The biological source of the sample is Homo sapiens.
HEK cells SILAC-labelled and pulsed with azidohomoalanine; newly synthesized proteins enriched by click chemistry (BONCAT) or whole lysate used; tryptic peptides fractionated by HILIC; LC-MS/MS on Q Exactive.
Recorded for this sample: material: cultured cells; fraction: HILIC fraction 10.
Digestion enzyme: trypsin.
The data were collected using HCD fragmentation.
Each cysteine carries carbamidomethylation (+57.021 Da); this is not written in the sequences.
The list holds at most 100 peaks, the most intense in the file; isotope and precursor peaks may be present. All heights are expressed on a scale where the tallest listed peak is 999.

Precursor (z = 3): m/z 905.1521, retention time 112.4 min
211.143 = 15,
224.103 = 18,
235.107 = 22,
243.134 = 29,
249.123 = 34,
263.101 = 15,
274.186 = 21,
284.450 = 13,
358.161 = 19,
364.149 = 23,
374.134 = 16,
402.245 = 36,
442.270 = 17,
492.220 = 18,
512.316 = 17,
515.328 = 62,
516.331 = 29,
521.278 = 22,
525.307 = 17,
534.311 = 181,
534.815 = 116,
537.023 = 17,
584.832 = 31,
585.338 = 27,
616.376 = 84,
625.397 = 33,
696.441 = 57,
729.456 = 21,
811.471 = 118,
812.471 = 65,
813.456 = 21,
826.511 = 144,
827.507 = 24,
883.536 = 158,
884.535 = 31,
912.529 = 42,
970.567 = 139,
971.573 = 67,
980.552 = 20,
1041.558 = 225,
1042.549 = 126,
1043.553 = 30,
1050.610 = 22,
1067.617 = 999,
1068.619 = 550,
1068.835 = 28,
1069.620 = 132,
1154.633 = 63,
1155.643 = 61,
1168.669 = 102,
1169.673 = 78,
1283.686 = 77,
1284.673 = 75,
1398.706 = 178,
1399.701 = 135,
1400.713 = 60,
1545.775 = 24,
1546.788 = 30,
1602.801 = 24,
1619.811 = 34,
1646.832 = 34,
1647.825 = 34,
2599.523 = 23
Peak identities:
| m/z | ion |
|---|---|
| 274.19 | y2 |
| 402.25 | y3 |
| 515.33 | y4 |
| 616.38 | y5 |
| 729.46 | y6 |
| 826.51 | y7 |
| 883.54 | y8 |
| 442.27 | y8++ |
| 970.57 | y9 |
| 1067.62 | y10 |
| 534.31 | y10++ |
| 1168.67 | y11 |
| 584.83 | y11++ |
| 512.32 | b4 |
| 625.40 | b5 |
| 696.44 | b6 |
| 811.47 | b7 |
| 912.53 | b8 |
| 1041.56 | b9 |
| 521.28 | b9++ |
| 1154.63 | b10 |
| 1283.69 | b11 |
| 1398.71 | b12 |
| 1545.78 | b13 |
| 1646.83 | b14 |
| 1050.61 | y10-NH3 |
| 525.31 | y10-H2O++ |
| 211.14 | int(PL) |
| 235.11 | int(DF-CO) |
| 243.13 | int(LE) |
| 249.12 | int(FT) |
| 263.10 | int(DF) |
| 358.16 | int(LED) |
| 364.15 | int(DFT) |
| 516.33 | y4 isotope |
| 534.82 | y10++ isotope |
| 585.34 | y11++ isotope |
| 812.47 | b7 isotope |
| 827.51 | y7 isotope |
| 884.54 | y8 isotope |
| 971.57 | y9 isotope |
| 1068.62 | y10 isotope |
| 1069.62 | y10 2nd isotope |
| 1155.64 | b10 isotope |
| 1169.67 | y11 isotope |
| 1399.70 | b12 isotope |
| 1400.71 | b12 2nd isotope |
| 1546.79 | b13 isotope |
| 1647.83 | b14 isotope |
Putative peptide: LRLELADTELEDFTPSGPLTLQVR, 99%
Formula: C120H197N31O40
Bond coverage: 19 of 23
Protein: UL16-binding protein 3 (ULBP3, Q9BZM4)
Protein positions: 102-125
Precursor neutral mass: 2712.434 Da
Residues whose order the peaks leave open: L1-E4, V23-R24